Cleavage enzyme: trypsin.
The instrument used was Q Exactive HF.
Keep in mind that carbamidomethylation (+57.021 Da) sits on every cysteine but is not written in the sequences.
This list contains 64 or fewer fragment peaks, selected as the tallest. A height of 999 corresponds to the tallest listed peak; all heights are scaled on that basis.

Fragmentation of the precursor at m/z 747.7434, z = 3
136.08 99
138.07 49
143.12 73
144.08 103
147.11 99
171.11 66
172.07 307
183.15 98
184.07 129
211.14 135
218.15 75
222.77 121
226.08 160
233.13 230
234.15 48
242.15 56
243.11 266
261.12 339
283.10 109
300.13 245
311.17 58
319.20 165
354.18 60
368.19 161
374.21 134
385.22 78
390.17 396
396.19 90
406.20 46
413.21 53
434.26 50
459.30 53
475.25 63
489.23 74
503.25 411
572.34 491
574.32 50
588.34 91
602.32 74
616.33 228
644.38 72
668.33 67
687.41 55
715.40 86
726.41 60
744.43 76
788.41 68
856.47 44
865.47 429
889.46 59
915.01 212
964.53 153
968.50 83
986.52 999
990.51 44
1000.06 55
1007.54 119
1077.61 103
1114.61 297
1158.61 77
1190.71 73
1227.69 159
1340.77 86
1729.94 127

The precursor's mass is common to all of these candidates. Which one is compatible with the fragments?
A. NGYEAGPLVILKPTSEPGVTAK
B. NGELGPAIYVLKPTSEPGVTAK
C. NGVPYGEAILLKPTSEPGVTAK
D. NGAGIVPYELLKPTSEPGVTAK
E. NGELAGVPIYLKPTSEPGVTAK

Answer: D
b and y ions matched to peaks: 11 for A, 10 for B, 12 for C, 18 for D and 10 for E.

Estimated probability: 99%
Ions assigned: 136.08 immonium Y; 143.12 int GI-CO; 144.08 a2; 147.11 y1; 171.11 int GI; 172.07 b2; 218.15 y2; 226.08 b3-NH3; 233.13 int PY-CO; 242.15 int AGI; 243.11 b3; 261.12 int PY; 283.10 b4-NH3; 300.13 b4; 319.20 y3; 385.22 a5; 390.17 int PYE; 396.19 b5-NH3; 406.20 int YEL; 413.21 b5; 489.23 int VPYE; 503.25 int PYEL; 572.34 y6; 616.33 int PYELL; 726.41 y14-H2O^2; 744.43 int PYELLK; 788.41 y8; 856.47 y16-H2O^2; 865.47 y16^2; 889.46 y9; 915.01 y17^2; 968.50 y10-H2O; 986.52 y10; 1000.06 y19^2; 1114.61 y11; 1227.69 y12; 1340.77 y13; 1729.94 y16